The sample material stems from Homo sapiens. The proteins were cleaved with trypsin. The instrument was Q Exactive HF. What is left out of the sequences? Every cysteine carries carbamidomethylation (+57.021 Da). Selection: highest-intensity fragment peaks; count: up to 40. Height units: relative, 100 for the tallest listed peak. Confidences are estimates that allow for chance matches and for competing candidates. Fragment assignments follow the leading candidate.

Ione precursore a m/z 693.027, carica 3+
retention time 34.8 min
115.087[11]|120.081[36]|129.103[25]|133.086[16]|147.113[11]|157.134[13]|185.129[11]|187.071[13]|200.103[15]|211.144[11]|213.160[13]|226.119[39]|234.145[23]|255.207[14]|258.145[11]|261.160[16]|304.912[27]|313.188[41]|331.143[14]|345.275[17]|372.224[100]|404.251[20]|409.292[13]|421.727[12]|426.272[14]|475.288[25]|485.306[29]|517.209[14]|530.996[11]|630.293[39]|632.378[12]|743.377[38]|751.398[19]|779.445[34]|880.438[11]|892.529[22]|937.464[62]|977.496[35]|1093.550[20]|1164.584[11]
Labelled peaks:
  147.113 y(1) +K
  234.145 y(2) +S
  404.251 y(4) +GI
  475.288 y(5) +A
  751.398 y(7) +FE
  880.438 y(8) +E
  937.464 y(9) +G
  1093.550 y(11) +GV
  1164.584 y(12) +A
  187.071 b(2) +AD
  517.209 b(5) +CAV
  630.293 b(6) +L
  743.377 b(7) +I
  129.103 y(1)-H2O
  200.103 AAG internal
  258.145 GIS internal
  331.143 CAV internal
  120.081 immonium F
First choice: ADCAVLIVAAGVGEFEAGISK - very high
Mods: only the fixed ones; Elemental formula: C91H149N23O30S; Theoretical neutral mass: 2076.0561 Da; Intensity explained: 45%; Backbone bonds with an ion: 13 of 20; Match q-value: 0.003; Peptide ends: one end was not made by the enzyme; Stretches of unproven order: A1-D2, C3-V5, V8-A9, G11-V12, F15-E16, G18-I19